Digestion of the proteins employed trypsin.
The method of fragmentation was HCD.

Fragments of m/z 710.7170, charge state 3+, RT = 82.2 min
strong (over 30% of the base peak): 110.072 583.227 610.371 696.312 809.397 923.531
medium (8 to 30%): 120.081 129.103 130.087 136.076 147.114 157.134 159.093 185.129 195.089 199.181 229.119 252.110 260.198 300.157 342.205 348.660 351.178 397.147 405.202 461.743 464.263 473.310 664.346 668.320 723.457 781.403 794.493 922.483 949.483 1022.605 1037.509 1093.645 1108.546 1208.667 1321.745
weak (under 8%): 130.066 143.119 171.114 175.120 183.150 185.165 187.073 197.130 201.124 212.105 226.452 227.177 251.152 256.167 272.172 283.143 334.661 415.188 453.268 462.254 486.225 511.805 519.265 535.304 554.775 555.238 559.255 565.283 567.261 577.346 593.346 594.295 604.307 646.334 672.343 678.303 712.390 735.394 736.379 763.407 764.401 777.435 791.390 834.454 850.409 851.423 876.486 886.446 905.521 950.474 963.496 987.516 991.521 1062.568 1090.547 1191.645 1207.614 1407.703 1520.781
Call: HGSDWLLLDAVEAIHNVLK
P(correct): 99%
Modifications: none
Molecular formula: C97H152N26O28
Precursor mass error: +1.0 ppm
Intensity explained: 78%
Backbone bonds with an ion: 16 of 18
Stretches of unproven order: H1-G2, S3-D4
Explained peaks:
147.114: y1
260.198: y2
473.310: y4
610.371: y5
723.457: y6
794.493: y7
923.531: y8
1022.605: y9
511.805: y9^2+
1093.645: y10
1208.667: y11
1321.745: y12
195.089: b2
397.147: b4
583.227: b5
696.312: b6
348.660: b6^2+
809.397: b7
405.202: b7^2+
922.483: b8
461.743: b8^2+
1037.509: b9
1108.546: b10
554.775: b10^2+
1207.614: b11
604.307: b11^2+
1407.703: b13
1520.781: b14
886.446: b16^2+
129.103: y1-18
130.087: y1-17
593.346: y5-17
905.521: y8-18
453.268: y8-18^2+
1191.645: y11-17
678.303: b6-18
791.390: b7-18
1090.547: b10-18
668.320: a6
781.403: a7
143.119: internal AV-28
157.134: internal AI-28
171.114: internal AV
185.129: internal AI
187.073: internal DA
199.181: internal LL-28
201.124: internal LD-28
227.177: internal LL
229.119: internal LD
251.152: internal IH
252.110: internal HN
300.157: internal LDA
342.205: internal LLD
351.178: internal HNV
464.263: internal IHNV
110.072: imm H
159.093: imm W